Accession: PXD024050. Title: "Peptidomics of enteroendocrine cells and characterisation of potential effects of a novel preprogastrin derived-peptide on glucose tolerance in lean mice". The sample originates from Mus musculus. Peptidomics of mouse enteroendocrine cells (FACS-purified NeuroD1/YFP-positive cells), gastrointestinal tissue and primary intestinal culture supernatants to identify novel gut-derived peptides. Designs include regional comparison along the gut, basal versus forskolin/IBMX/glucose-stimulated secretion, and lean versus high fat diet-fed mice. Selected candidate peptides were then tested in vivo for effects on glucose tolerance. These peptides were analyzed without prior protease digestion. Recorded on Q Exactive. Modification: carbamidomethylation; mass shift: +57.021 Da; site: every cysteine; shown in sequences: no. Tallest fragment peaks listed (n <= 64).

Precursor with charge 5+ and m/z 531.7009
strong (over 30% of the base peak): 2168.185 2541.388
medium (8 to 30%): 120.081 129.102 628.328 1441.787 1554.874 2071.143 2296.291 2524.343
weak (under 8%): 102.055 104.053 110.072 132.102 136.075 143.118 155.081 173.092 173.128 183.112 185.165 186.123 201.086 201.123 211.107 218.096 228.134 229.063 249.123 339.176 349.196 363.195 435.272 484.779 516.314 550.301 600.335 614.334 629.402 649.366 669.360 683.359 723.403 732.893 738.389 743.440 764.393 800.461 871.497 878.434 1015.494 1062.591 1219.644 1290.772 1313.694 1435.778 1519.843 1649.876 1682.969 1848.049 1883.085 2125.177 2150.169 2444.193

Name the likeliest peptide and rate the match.
1. LNMKPGMSLKIKGKIHNDVDRFL, high, 99%

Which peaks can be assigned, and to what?
104.053: immonium M, 110.072: immonium H, 120.081: immonium F, 132.102: y1, 155.081: internal PG, 173.128: internal SL-CO, 183.112: internal SL-H2O, 186.123: internal KG, 201.123: internal SL, 211.107: b2-NH3, 228.134: b2, 435.272: y3, 550.301: y4, 614.334: internal PGMSLK, 649.366: y5, 723.403: y19+++, 764.393: y6, 878.434: y7, 1015.494: y8, 1313.694: y11, 1441.787: y12, 1554.874: y13, 1682.969: y14, 1883.085: y16, 2071.143: y18, 2150.169: y19-H2O, 2168.185: y19, 2296.291: y20, 2524.343: y22-NH3, 2541.388: y22

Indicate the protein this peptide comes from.
Galectin-2 (Lgals2, Q9CQW5), residues 10 to 32.